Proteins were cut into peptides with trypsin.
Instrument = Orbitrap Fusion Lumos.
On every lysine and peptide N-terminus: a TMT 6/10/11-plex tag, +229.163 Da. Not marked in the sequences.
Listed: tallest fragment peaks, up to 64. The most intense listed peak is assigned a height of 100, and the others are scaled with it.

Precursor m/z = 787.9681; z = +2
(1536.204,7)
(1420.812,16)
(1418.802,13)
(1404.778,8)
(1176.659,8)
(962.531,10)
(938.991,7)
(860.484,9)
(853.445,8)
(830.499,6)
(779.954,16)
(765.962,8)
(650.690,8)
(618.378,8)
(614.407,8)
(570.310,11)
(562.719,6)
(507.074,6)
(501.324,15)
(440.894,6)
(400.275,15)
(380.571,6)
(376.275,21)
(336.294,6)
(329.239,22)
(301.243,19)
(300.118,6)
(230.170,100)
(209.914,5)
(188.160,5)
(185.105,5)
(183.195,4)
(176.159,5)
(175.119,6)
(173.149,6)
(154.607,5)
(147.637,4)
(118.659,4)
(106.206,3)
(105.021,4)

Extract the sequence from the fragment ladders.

Neutral precursor mass: 1573.922 Da, from m/z 787.9681 at charge 2+.

Starting from water plus a proton (19.018), the y series reads from the C-terminus:
y1 376.275: +357.257 = K(+229.16)
y3 618.378: +242.103 = maybe N + Q; order not shown
y5 860.484: +242.106 = maybe N + Q; order not shown
MH+ - last y ion: 714.44 = unidentified residues

Here is the b series, read from the N-terminus and starting from a proton (1.007):
b1 329.239: +328.232 = V with the terminal +229.16
b2 400.275: +71.036 = A
b3 501.324: +101.049 = T
b4 614.407: +113.083 = L/I

Across the two ladders, b 614.407 to the complement of y 860.484: 101.05 = T

These singly charged ions give only part of the sequence: VATLT<242.106><242.103>K. Mass does not tell L from I, so L stands for either.

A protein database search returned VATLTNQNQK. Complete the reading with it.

242.106: NQ, 242.102 by calculation
242.103: NQ, 242.102 by calculation
The peptide's calculated mass is 1573.919 Da.

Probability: 99%
Ion assignments: cleaved tag 230.170 | a1 301.243 | b1 329.239 | y1 376.275 | b2 400.275 | b3 501.324 | b4 614.407 | y3 618.378 | y5 860.484